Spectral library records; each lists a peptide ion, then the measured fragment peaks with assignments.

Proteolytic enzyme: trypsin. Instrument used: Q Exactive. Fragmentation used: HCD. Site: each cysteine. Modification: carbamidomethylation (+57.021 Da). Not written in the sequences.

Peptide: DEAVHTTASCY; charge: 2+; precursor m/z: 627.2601
101.071 | 14
102.055 | 8 (imm(E))
105.066 | 30
110.072 | 41 (imm(H))
116.017 | 11
129.102 | 14
130.065 | 37
130.086 | 8
133.043 | 97 (imm(C(cam)))
136.076 | 100 (imm(Y))
147.113 | 13
159.092 | 11
165.055 | 50
175.119 | 21
181.061 | 9
182.081 | 89 (y1+)
217.082 | 42 (a2+)
220.075 | 9 (int SC-CO)
239.114 | 15 (int HT)
245.077 | 47 (b2+)
248.070 | 29 (int SC)
279.080 | 11
296.107 | 9
316.114 | 21 (b3+)
324.100 | 18 (y2-H2O+)
325.082 | 13
342.112 | 44 (y2+)
357.698 | 8
385.256 | 22
480.220 | 12
552.241 | 28 (b5+)
653.289 | 24 (b6+)
714.393 | 10
736.324 | 21 (b7-H2O+)
737.338 | 12
754.336 | 14 (b7+)
807.365 | 25 (b8-H2O+)
825.374 | 16 (b8+)
894.396 | 33 (b9-H2O+)
912.409 | 11 (b9+)
P(correct): 99%

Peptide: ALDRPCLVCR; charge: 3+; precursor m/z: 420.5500
87.100 | 6
89.071 | 18
98.097 | 8
110.072 | 9
112.087 | 6 (imm(R-NH3))
115.087 | 10
120.081 | 13
129.102 | 13
130.086 | 7
133.043 | 11 (imm(C(cam)))
136.076 | 16
143.118 | 69
147.113 | 12
157.134 | 90 (a2+)
158.092 | 7 (y1-NH3+)
173.129 | 6
175.119 | 31 (y1+)
185.129 | 16 (b2+)
204.080 | 7
215.049 | 10
232.075 | 13
244.165 | 6
248.161 | 13
255.109 | 17
272.135 | 9 (int DR)
318.123 | 9 (y2-NH3+)
335.149 | 9 (y2+)
402.696 | 13 (y6++)
434.218 | 11 (y3+)
444.293 | 18
472.234 | 7 (y7-NH3++)
480.747 | 56 (y7++)
529.750 | 6 (y8-NH3++)
538.260 | 100 (y8++)
547.302 | 8 (y4+)
581.329 | 8
594.802 | 37 (y9++)
607.355 | 35
668.362 | 15
804.385 | 26 (y6+)
P(correct): 99%

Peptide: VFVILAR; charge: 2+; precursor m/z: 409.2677
70.066 | 55
72.081 | 100 (imm(V))
81.070 | 11
84.045 | 5
84.081 | 10
86.097 | 56 (imm(L/I))
110.072 | 22
120.081 | 83 (imm(F))
123.117 | 22
130.065 | 4
136.076 | 9
143.094 | 15
145.050 | 5
158.092 | 7 (y1-NH3+)
166.061 | 4
175.119 | 29 (y1+)
184.133 | 8
185.165 | 21 (int VI-CO)
202.107 | 27
213.160 | 11 (int VI)
219.149 | 64 (a2+)
223.155 | 10
229.129 | 7
245.150 | 4
246.156 | 5 (y2+)
247.144 | 32 (b2+)
249.160 | 7
251.150 | 14
263.139 | 8
266.125 | 9
271.176 | 4
284.186 | 6
284.683 | 8
342.213 | 7 (y3-NH3+)
359.240 | 13 (y3+)
472.324 | 25 (y4+)
474.282 | 4
571.392 | 42 (y5+)
603.325 | 6
718.463 | 6 (y6+)
P(correct): 99%